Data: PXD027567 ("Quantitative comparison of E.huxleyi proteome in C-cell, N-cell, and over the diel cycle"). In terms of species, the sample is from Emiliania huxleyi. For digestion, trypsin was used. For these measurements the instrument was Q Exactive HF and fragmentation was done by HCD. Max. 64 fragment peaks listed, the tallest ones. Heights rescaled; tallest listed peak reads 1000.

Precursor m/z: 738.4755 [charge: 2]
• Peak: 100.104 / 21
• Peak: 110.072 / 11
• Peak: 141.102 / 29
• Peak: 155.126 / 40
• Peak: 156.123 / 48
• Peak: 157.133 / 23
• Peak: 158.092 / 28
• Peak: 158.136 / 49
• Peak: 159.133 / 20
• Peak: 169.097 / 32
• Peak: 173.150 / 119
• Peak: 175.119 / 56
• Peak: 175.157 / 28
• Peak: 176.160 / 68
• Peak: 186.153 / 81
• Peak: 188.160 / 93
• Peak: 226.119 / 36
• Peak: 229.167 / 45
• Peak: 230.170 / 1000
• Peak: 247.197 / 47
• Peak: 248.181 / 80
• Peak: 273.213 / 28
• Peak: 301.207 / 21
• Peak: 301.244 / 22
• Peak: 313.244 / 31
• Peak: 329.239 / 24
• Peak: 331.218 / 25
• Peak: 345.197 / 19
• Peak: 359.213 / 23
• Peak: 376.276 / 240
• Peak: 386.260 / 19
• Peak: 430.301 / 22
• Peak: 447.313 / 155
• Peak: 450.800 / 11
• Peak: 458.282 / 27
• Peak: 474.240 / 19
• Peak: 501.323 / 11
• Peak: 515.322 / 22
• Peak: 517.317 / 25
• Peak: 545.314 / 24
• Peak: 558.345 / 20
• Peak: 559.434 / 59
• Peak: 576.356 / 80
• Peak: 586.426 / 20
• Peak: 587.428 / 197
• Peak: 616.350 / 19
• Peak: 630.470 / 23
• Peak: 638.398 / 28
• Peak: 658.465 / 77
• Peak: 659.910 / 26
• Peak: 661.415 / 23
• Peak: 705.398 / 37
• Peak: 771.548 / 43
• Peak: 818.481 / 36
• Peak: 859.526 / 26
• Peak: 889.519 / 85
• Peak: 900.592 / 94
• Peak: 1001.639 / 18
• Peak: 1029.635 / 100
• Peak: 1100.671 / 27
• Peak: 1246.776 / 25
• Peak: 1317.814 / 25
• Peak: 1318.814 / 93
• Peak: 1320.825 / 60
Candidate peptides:
1) [+229.1629]-K[+229.1629]ALEEAK[+229.1629] (very strong)
Elemental formula: C58[13C]12H121N12[15N]3O18
Precursor error: +2.5 ppm
Share of listed intensity explained: 59%
Bond coverage: 6 of 6
Precursor neutral mass: 1474.936 Da
Residues whose order the peaks leave open: none
Peak assignments:
230.170	tag ion
376.276	y1
587.428	b1
447.313	y2
1029.635	b5
900.592	b4
889.519	y6
576.356	y3
658.465	b2
559.434	a1
771.548	b3
705.398	y4
818.481	y5
1100.671	b6
630.470	a2
515.322	b5²⁺
558.345	y3-H2O
1001.639	a5
450.800	b4²⁺